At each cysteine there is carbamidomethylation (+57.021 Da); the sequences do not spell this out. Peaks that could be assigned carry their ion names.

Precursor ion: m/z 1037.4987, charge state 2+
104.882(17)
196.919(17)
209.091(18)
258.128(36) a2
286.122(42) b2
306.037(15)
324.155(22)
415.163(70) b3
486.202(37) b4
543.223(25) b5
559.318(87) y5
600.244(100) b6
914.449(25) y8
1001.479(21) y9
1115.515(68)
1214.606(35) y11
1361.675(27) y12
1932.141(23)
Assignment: [Delta:H(2)C(2)]-VCEAGGLFVNSPEEPSLSR
Conf.: 90%
Monoisotopic mass: 2072.9837 Da; Precursor mass error: -0.4 ppm; Intensity explained: 74%; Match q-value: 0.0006; Observed mass: 2072.983 Da

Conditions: Taxonomy: Homo sapiens. Recorded for this sample: run type: fraction series; material: kidney cortex biopsy, pooled; fraction: gel slice 12. Digestion: trypsin. Data were collected on Q Exactive HF.